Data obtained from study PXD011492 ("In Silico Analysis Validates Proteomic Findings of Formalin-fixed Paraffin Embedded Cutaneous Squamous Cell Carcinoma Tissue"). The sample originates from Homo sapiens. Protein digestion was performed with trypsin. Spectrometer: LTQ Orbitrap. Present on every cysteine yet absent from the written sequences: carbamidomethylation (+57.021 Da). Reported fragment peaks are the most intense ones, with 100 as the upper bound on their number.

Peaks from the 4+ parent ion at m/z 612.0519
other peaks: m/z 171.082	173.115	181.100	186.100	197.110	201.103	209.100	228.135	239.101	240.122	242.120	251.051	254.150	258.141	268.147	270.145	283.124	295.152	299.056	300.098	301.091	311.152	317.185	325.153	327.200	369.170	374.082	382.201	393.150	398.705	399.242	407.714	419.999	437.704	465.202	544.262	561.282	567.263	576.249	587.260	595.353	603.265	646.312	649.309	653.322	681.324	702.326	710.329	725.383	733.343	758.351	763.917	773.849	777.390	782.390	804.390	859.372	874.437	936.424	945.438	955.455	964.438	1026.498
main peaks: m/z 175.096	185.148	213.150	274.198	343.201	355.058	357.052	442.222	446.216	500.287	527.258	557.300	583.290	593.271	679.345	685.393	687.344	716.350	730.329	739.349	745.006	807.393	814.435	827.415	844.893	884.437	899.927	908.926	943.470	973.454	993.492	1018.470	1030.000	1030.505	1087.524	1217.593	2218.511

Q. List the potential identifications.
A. VLSSIEQK[Methyl]SNEEGSEEKGPEVR
Est. probability: 90%

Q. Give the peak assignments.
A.
y5: 557.300
y20^3: 745.006
b18^2: 973.454
y6: 685.393
y10: 1087.524
y7: 814.435
y13^2: 730.329
y16^2: 908.926
y15^2: 844.893
y16-H2O^2: 899.927
y4: 500.287
y9: 1030.505
y8: 943.470
y6^2: 343.201
b15-H2O^2: 807.393
y18^2: 1030.000
b17-NH3^2: 936.424
y17-H2O^2: 964.438
y5-H2O^2: 270.145
y10^2: 544.262
b18^3: 649.309
y14^2: 773.849
y7^2: 407.714
int. EK: 258.141